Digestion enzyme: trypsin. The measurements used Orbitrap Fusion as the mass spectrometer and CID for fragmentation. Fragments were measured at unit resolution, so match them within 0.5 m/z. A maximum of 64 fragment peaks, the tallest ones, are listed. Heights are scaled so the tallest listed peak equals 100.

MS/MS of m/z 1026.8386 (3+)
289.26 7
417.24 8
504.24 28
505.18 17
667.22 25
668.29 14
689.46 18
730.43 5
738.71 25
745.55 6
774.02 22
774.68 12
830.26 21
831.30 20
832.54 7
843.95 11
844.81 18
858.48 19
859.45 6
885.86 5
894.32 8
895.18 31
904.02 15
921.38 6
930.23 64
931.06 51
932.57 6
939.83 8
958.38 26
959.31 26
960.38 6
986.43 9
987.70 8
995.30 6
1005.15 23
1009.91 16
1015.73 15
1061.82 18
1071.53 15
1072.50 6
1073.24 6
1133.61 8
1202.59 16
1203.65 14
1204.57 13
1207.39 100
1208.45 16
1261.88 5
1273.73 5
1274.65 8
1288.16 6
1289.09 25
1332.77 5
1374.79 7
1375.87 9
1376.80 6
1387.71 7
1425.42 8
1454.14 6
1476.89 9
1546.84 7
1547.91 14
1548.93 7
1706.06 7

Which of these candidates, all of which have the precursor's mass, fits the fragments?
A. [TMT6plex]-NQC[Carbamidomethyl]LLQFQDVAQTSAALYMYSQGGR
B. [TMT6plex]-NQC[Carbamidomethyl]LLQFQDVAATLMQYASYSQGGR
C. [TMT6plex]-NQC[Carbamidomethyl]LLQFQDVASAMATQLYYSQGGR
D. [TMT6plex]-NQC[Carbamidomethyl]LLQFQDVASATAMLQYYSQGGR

D, sequence [TMT6plex]-NQC[Carbamidomethyl]LLQFQDVASATAMLQYYSQGGR. Compare the matched b and y ions: 11 for A, 11 for B, 14 for C and 17 for D.

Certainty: 0.99
Peak labels: y3+ at 289.26; y4+ at 417.24; y5+ at 504.24; y6+ at 667.22; b4+ at 745.55; b11++ at 774.02; y7+ at 830.26; b13-H2O++ at 843.95; b5+ at 858.48; b5+ 13C at 859.45; b15-H2O++ at 930.23; y8+ at 958.38; b6+ at 986.43; y9+ at 1071.53; y9+ 13C at 1072.50; b7+ at 1133.61; y10+ at 1202.59; y10+ 13C at 1203.65; y11+ at 1273.73; b20++ at 1288.16; y12+ at 1374.79; b11+ at 1546.84